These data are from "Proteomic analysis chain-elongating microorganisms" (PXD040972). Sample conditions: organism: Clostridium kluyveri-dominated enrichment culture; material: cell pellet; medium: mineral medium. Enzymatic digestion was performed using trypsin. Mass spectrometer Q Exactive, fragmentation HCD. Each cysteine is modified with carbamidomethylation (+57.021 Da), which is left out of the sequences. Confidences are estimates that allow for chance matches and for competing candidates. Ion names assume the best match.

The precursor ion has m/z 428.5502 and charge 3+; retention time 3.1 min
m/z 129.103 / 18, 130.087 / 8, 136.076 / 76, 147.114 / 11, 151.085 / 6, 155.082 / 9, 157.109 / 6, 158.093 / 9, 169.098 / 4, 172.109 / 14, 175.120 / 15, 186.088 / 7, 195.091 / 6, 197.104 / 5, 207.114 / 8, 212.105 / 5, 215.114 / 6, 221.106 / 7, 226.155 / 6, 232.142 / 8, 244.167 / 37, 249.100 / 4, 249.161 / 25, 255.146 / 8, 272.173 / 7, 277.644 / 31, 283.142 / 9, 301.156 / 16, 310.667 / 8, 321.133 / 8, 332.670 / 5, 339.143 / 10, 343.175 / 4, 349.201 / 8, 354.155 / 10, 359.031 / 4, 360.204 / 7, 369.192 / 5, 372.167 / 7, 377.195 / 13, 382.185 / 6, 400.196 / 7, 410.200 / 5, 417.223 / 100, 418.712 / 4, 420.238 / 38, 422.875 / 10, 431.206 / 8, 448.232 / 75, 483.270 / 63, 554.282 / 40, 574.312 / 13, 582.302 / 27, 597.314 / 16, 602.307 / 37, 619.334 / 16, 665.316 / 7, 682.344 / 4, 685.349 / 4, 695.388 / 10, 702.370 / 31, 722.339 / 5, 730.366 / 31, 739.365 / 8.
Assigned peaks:
y1 +R: 175.12
y2 +G: 232.14
y3 +Q: 360.20
y4 +G: 417.22
y5 +H: 554.28
y5++: 277.64
y6 +Q: 682.34
y7 +G: 739.37
y8++ +P: 418.71
b3 +RGY: 377.20
b4 +A: 448.23
b6 +PG: 602.31
b7 +Q: 730.37
y1-H2O: 157.11
y1-NH3: 158.09
y2-NH3: 215.11
y3-NH3: 343.18
y4-NH3: 400.20
y6-NH3: 665.32
y7-NH3: 722.34
y8-NH3++: 410.20
b2-NH3: 197.10
b4-NH3: 431.21
a3: 349.20
a4: 420.24
a6: 574.31
a7: 702.37
p-NH3+++: 422.88
int. PG: 155.08
int. AP: 169.10
int. GQ: 186.09
int. HG: 195.09
int. PGQ: 283.14
Y immonium: 136.08
Leading candidate: RGYAPGQHGQGR
Match confidence: 0.99
Other contenders: none
Molecular formula: C53H82N22O16 | Precursor error: +0.7 ppm | Explained intensity: 63% | Measured neutral mass: 1282.629 Da | Order not shown by the fragments: R1-Y3